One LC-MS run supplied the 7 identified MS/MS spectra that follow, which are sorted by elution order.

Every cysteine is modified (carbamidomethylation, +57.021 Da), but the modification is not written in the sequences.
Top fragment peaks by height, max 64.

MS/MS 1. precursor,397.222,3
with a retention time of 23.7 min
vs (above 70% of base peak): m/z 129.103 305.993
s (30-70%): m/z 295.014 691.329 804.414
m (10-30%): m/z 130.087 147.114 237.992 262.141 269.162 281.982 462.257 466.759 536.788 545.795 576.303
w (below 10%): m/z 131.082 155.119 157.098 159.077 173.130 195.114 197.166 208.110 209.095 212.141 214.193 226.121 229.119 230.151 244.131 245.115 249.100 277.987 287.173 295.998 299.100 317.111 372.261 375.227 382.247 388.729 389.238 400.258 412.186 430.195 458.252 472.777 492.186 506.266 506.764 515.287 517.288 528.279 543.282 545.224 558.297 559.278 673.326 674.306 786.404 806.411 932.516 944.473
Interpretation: [+43.0058]-LTKIDNSLDK (confidence 0.99)
Theoretical neutral mass: 1188.6350 Da
What each peak is:
ion	m/z
a(1)	129.103
y(1)-17	130.087
y(1)	147.114
b(1)	157.098
int ID	229.119
a(2)	230.151
y(2)-18	244.131
y(2)-17	245.115
y(2)	262.141
int DNS-18	299.100
int DNS	317.111
y(3)	375.227
int IDNS	430.195
y(4)	462.257
y(8)^2+	466.759
y(9)^2+	517.288
y(5)-18	558.297
y(5)-17	559.278
y(5)	576.303
y(6)-18	673.326
y(6)-17	674.306
y(6)	691.329
y(7)-18	786.404
y(7)	804.414
y(8)	932.516

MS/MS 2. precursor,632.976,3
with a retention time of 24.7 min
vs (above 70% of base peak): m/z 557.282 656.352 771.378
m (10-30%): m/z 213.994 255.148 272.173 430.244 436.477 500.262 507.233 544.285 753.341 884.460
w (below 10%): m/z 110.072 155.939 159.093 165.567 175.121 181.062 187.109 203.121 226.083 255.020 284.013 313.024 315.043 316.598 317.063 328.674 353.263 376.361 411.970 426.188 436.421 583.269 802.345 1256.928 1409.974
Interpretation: VMHSQSTNQLDVGNNPR (confidence 0.99)
Theoretical neutral mass: 1895.8908 Da
What each peak is:
ion	m/z
Imm-H	110.072
y(1)	175.121
a(2)	203.121
y(2)-17	255.148
y(2)	272.173
y(6)^2+	328.674
y(4)	500.262
b(9)^2+	507.233
y(5)	557.282
b(5)	583.269
y(6)	656.352
b(7)-18	753.341
y(7)	771.378
y(8)	884.460

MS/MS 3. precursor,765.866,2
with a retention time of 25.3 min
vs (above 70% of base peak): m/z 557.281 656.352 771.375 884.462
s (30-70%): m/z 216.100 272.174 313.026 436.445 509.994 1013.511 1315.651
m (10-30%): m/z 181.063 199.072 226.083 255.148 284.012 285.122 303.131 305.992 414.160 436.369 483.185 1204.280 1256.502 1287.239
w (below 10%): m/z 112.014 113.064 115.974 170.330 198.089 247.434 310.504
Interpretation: SQSTNQ[+0.9840]LDVGNNPR (confidence 0.95)
Theoretical neutral mass: 1529.7070 Da
What each peak is:
ion	m/z
b(2)-18	198.089
b(2)-17	199.072
b(2)	216.100
y(2)-17	255.148
y(2)	272.174
b(3)-18	285.122
b(3)	303.131
y(5)	557.281
y(6)	656.352
y(7)	771.375
y(8)	884.462
y(9)	1013.511

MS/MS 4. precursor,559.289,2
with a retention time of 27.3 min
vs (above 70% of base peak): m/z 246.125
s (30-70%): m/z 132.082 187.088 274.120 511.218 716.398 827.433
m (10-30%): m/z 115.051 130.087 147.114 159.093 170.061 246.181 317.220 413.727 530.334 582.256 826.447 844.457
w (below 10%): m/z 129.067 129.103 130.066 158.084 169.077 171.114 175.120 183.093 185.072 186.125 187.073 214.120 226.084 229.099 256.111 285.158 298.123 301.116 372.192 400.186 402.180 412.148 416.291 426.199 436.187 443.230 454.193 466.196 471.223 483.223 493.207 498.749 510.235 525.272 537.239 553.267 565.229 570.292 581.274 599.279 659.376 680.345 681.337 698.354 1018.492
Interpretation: SWQGENVAVK (confidence 0.99)
Theoretical neutral mass: 1116.5564 Da
What each peak is:
ion	m/z
y(1)-18	129.103
y(1)-17	130.087
y(1)	147.114
Imm-W	159.093
int VA	171.114
int NV-28	186.125
int GE	187.073
int NV	214.120
a(2)	246.125
y(2)	246.181
b(2)-18	256.111
b(2)	274.120
int NVA	285.158
int GEN	301.116
y(3)	317.220
int GENV	400.186
b(3)	402.180
y(8)-18^2+	413.727
y(4)	416.291
y(5)	530.334
y(6)	659.376
y(7)	716.398
y(8)-18	826.447
y(8)-17	827.433
y(8)	844.457

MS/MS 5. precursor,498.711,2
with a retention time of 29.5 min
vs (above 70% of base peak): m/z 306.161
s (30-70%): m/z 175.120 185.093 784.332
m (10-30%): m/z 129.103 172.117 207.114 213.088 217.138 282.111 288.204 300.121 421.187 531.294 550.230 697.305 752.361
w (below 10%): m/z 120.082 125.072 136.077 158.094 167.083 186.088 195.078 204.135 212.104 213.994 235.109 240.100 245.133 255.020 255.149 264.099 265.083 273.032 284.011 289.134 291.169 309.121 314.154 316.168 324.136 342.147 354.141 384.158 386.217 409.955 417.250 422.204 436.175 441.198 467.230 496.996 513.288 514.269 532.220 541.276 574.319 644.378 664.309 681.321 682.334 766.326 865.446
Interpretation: DPSFEDMR (confidence 0.99)
Theoretical neutral mass: 995.4018 Da
What each peak is:
ion	m/z
Imm-F	120.082
y(1)-17	158.094
y(1)	175.120
a(2)	185.093
b(2)-18	195.078
int SF-28	207.114
b(2)	213.088
int SF	235.109
b(3)-18	282.111
y(2)-17	289.134
b(3)	300.121
y(2)	306.161
y(6)-17^2+	384.158
y(3)	421.187
y(7)^2+	441.198
y(4)-18	532.220
y(4)	550.230
y(5)	697.305
y(6)-18	766.326
y(6)	784.332

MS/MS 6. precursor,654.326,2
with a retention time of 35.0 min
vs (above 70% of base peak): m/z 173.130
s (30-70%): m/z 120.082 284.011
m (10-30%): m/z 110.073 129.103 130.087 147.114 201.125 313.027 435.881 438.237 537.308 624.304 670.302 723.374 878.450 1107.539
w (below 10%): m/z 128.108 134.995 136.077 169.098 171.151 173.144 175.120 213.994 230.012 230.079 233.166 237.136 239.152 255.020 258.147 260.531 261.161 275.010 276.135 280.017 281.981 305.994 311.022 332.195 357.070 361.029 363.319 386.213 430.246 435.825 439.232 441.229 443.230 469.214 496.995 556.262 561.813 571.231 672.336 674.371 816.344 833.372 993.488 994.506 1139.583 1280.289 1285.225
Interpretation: SINDGFHVYQK (confidence 0.99)
Theoretical neutral mass: 1306.6306 Da
What each peak is:
ion	m/z
Imm-H	110.073
Imm-F	120.082
y(1)-18	129.103
y(1)-17	130.087
Imm-Y	136.077
y(1)	147.114
a(2)	173.130
b(2)	201.125
int ND	230.079
int HV	237.136
y(2)-17	258.147
y(3)	438.237
int GFHV	441.229
b(5)-18	469.214
y(4)	537.308
y(5)	674.371
y(7)	878.450
y(8)	993.488
y(9)	1107.539

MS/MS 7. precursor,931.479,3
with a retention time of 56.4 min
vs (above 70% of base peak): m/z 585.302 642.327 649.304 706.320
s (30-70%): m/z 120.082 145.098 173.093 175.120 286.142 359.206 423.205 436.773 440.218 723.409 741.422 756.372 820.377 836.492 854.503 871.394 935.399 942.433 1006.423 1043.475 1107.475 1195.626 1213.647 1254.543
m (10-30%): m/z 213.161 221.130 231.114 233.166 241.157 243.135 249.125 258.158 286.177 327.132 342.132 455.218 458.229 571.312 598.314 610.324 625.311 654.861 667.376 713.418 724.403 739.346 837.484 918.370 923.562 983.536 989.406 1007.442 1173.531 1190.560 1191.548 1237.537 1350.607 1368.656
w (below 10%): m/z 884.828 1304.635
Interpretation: TAIGDLGLLEETLVIFTADNGPETM[+15.9949]R (confidence 0.99)
Theoretical neutral mass: 2791.3950 Da
What each peak is:
ion	m/z
Imm-F	120.082
a(2)	145.098
b(2)	173.093
y(1)	175.120
int LV	213.161
int FT-28	221.130
int FT-18	231.114
int LE	243.135
int FT	249.125
y(2)-64	258.158
int IGD	286.142
b(3)	286.177
y(3)-64	359.206
y(3)	423.205
b(5)-18	440.218
b(5)	458.229
b(6)	571.312
y(5)-64	585.302
b(7)-18	610.324
y(6)-64	642.327
y(5)	649.304
y(6)	706.320
a(8)	713.418
b(8)-18	723.409
b(8)	741.422
y(7)-64	756.372
y(7)	820.377
b(9)-18	836.492
b(9)	854.503
y(8)-64	871.394
y(8)-17	918.370
y(8)	935.399
y(9)-64	942.433
b(10)	983.536
y(9)-17	989.406
y(9)	1006.423
y(10)-64	1043.475
y(10)	1107.475
b(12)-18	1195.626
b(12)	1213.647
y(11)-17	1237.537
y(11)	1254.543
y(12)-17	1350.607

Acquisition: Sample source (organism): Homo sapiens. Peptide fragmentation: HCD.